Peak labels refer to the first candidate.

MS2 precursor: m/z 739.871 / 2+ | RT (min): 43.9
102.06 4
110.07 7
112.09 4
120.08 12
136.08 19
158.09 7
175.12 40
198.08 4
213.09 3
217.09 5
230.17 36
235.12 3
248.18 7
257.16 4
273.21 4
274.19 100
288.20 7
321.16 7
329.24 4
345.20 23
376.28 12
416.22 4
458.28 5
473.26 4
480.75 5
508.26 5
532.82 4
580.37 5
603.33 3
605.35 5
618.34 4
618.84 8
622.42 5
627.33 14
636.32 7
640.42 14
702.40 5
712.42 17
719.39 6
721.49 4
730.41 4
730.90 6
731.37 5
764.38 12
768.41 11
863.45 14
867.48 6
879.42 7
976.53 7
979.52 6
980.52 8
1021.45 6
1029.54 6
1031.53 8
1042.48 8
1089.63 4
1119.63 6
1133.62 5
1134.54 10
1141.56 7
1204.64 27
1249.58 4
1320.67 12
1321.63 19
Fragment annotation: 175.12 -> y1 +R, 1021.45 -> y7, 1134.54 -> y8 +L, 345.20 -> b1 +(tmt)-D, 458.28 -> b2 +L, 605.35 -> b3 +F, 719.39 -> b4 +N, 879.42 -> b5 +C(cam), 1042.48 -> b6 +Y, 1141.56 -> b7 +V, 158.09 -> y1-NH3, 321.16 -> y2-NH3, 112.09 -> R-NH3 immonium, 120.08 -> F immonium, 136.08 -> Y immonium, 230.17 -> cleaved tag
Ranked matches:
1. (tmt)-DLFNC(cam)YVYR - high, 99%
Modifications: a TMT 6/10/11-plex tag on the N-terminus and carbamidomethylation on C5
Molecular formula: C65[13C]4H100N15[15N]O18S
Monoisotopic mass: 1477.7227 Da
Intensity explained: 31%
Backbone bonds with an ion: 8 of 8
Protein's organism: Rattus norvegicus
Order not fixed by the main ion series: none
Apparently also in the isolation window: (tmt)-DYQQVLLDVR (2+, m/z 739.42): 274.19 -> y2, 508.26 -> b2, 636.32 -> b3, 764.38 -> b4, 863.45 -> b5, 976.53 -> b6, 1204.64 -> b8

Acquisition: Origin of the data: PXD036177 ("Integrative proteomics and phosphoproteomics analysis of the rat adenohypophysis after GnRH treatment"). Origin (species): Rattus norvegicus. The sample: material: adenohypophysis; multiplexed conditions: negative control and GnRH (gonadorelin) treated. Protease: trypsin. Acquisition: HCD on Q Exactive HF.